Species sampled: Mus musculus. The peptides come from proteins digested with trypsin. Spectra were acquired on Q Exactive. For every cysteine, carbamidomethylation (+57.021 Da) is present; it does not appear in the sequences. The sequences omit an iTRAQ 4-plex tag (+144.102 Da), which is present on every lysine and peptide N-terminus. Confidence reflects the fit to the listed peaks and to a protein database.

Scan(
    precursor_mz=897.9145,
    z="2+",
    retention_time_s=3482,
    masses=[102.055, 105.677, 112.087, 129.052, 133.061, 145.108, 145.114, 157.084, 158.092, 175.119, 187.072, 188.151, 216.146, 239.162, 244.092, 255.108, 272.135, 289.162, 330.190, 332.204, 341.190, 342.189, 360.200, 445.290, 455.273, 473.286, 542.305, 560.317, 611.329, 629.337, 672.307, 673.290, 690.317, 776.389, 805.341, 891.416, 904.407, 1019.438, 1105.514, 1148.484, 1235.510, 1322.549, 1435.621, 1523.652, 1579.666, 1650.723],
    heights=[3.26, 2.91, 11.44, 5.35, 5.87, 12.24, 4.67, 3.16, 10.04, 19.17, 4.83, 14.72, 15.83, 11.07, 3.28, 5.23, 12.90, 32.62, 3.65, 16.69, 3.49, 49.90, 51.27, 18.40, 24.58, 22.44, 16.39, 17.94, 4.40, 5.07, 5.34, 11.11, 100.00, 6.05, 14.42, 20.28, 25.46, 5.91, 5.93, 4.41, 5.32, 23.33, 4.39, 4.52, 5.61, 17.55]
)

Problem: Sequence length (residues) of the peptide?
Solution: Residues: 16.

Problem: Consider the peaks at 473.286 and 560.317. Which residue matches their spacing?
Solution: Delta = 87.031; match: serine (S) (residue mass 87.032).

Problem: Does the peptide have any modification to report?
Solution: No, none.

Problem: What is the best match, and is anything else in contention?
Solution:
1. AGSLSSEDVDGSQENR (prob. 99%)

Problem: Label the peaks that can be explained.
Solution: 102.055 -> imm E; 112.087 -> imm R-NH3; 145.108 -> cleaved tag; 158.092 -> y1-NH3+; 175.119 -> y1+; 188.151 -> a1+; 216.146 -> b1+; 244.092 -> int(EN); 272.135 -> y2-NH3+; 289.162 -> y2+; 332.204 -> a3+; 342.189 -> b3-H2O+; 360.200 -> b3+; 445.290 -> a4+; 455.273 -> b4-H2O+; 473.286 -> b4+; 542.305 -> b5-H2O+; 560.317 -> b5+; 629.337 -> b6-H2O+; 672.307 -> y6-H2O+; 673.290 -> y6-NH3+; 690.317 -> y6+; 776.389 -> b7+; 805.341 -> y7+; 891.416 -> b8+; 904.407 -> y8+; 1019.438 -> y9+; 1105.514 -> b10+; 1148.484 -> y10+; 1235.510 -> y11+; 1322.549 -> y12+; 1435.621 -> y13+; 1579.666 -> y15+

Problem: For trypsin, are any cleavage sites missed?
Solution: No missed cleavages.